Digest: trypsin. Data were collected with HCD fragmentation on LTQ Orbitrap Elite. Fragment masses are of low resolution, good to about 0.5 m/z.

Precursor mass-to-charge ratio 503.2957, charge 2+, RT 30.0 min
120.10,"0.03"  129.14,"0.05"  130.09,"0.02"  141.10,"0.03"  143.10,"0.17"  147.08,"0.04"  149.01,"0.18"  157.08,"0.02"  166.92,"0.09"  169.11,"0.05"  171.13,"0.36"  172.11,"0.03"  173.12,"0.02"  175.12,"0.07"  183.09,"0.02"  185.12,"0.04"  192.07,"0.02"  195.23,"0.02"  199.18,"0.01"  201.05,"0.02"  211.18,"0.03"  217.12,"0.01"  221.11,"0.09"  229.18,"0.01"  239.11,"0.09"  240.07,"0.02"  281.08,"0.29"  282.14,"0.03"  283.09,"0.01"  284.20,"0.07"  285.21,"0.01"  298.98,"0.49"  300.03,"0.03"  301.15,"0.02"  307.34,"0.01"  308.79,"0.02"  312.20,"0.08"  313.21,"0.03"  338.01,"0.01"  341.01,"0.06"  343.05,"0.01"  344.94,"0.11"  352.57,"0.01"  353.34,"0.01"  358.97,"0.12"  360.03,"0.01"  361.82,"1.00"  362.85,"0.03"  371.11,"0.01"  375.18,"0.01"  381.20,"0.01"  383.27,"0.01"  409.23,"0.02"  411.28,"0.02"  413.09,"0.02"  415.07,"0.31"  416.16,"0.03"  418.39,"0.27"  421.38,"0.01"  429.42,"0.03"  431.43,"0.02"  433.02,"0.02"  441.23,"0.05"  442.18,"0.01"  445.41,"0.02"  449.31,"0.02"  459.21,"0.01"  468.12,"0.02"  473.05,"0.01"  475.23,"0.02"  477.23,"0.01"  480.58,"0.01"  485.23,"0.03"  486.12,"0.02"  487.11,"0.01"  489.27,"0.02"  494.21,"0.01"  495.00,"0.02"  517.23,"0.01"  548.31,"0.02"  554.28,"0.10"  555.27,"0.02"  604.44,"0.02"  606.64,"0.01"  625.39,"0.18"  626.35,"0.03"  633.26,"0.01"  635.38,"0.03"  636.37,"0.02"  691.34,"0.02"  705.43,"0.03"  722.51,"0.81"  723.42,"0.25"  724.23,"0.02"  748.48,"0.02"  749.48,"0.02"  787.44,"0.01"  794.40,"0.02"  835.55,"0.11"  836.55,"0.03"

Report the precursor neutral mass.
With 1.00728 as the proton mass, (m/z − 1.00728) × 2 = 1004.577 Da.

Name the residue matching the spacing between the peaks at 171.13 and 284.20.
That is a gap of 113.07, so it matches leucine or isoleucine (L/I) (residue mass 113.08).

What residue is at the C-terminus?
Arginine, written R.

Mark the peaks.
* 143.10 = a(2)
* 171.13 = b(2)
* 175.12 = y(1)
* 284.20 = b(3)
* 312.20 = y(2)
* 361.82 = y(6)^2+
* 418.39 = y(7)^2+
* 441.23 = y(3)
* 442.18 = y(3) isotope
* 554.28 = y(4)
* 555.27 = y(4) isotope
* 625.39 = y(5)
* 626.35 = y(5) isotope
* 705.43 = y(6)-NH3
* 722.51 = y(6)
* 723.42 = y(6) isotope
* 835.55 = y(7)
* 836.55 = y(7) isotope

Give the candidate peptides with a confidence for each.
AVLPALEHR (prob. 99%)